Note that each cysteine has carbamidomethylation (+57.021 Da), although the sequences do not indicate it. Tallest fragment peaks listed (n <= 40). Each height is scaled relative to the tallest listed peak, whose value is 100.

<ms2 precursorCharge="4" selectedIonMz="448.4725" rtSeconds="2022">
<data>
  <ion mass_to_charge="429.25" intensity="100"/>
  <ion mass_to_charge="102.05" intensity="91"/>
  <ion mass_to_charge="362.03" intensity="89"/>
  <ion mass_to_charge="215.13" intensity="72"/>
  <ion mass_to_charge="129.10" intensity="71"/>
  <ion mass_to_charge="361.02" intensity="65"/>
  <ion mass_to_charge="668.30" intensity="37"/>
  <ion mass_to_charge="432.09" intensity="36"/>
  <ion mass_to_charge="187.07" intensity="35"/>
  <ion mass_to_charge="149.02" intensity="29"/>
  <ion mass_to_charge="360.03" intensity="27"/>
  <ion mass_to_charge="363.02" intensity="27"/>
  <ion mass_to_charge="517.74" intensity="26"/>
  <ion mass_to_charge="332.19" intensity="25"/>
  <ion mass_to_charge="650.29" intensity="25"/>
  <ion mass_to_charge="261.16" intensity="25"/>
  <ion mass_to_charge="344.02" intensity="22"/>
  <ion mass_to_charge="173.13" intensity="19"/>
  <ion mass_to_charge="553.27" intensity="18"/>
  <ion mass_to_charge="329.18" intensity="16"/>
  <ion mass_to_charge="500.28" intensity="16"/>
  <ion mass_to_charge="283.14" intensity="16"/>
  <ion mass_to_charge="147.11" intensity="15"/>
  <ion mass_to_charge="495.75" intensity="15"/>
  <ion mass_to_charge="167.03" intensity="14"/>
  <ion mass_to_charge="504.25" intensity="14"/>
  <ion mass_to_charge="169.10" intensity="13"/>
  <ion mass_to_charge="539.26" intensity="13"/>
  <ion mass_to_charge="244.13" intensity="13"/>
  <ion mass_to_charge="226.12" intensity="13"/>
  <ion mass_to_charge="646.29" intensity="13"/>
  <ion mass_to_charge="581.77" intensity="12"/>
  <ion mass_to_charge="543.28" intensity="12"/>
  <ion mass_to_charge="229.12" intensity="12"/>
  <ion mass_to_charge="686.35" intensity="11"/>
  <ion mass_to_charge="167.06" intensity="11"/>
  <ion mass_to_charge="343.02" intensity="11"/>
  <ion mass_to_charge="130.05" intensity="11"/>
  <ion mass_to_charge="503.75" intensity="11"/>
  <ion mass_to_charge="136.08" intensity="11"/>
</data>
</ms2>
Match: KAEKVDM[+31.9898]EAAGEAPANK (prob. 85%) / other (prob. 15%)
Chemical formula: C73H123N21O29S; Theoretical neutral mass: 1789.8516 Da; Precursor error: +5.2 ppm; Share of listed intensity explained: 48%; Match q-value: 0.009; Protein: Small ribosomal subunit protein uS2 (rpsB, A0AB37MFR7); Taxon: Bacteroides intestinalis; Measured neutral mass: 1789.861 Da; Order not shown by the fragments: K1-E3, K4-A9
Peak identities: 147.11 = y1; 261.16 = y2; 332.19 = y3; 429.25 = y4; 215.13 = y4^2; 500.28 = y5; 686.35 = y7; 329.18 = b3; 517.74 = b9^2; 553.27 = b10^2; 581.77 = b11^2; 646.29 = b12^2; 129.10 = y1-H2O; 244.13 = y2-NH3; 283.14 = int PAN; 102.05 = E immonium

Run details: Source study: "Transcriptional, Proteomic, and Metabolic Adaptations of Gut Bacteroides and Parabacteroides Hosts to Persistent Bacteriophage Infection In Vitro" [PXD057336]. The digest was prepared with trypsin. The instrument in this experiment was Orbitrap Exploris 480; ions were fragmented by HCD.